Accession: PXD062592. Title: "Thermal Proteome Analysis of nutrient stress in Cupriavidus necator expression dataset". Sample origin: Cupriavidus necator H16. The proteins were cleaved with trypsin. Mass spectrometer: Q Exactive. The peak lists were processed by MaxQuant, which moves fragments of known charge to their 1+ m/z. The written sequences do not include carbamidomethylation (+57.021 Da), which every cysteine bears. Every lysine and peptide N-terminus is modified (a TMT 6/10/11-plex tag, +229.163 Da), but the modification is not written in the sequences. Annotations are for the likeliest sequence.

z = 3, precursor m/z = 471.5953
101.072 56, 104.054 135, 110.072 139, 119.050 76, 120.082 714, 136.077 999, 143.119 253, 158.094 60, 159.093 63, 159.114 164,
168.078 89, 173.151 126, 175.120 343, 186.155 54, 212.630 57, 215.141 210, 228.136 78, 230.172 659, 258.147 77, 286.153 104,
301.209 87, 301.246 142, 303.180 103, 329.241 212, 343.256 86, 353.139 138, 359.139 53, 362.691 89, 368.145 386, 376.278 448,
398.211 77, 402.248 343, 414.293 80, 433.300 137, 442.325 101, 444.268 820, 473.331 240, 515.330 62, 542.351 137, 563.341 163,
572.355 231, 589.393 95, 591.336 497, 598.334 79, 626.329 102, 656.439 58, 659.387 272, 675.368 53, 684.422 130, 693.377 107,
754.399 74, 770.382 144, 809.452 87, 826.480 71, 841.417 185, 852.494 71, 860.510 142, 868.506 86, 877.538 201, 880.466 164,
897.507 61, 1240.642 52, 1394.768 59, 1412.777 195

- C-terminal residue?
  That is arginine (R).

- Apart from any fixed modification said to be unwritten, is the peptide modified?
  No, there is none to report.

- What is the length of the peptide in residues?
  Length: 10 residues.

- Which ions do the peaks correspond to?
  175.120 y1 +R | 303.180 y2 +Q | 402.248 y3 +V | 515.330 y4 +I | 572.355 y5 +G | 659.387 y6 +S | 329.241 b1 +V | 444.268 b2 +D | 591.336 b3 +F | 754.399 b4 +Y | 158.094 y1-17 | 286.153 y2-17 | 301.246 a1 | 563.341 a3 | 1412.777 precursor | 228.136 int VQ | 258.147 int SGI | 101.072 imm(Q) | 120.082 imm(F) | 136.077 imm(Y) | 230.172 cleaved tag

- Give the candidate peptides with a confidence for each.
  VDFYSGIVQR (prob. 0.99)

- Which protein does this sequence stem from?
  Citrate synthase (cisY, Q0K8G2), residues 367 to 376.

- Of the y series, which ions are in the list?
  y1, y2, y3, y4, y5 and y6.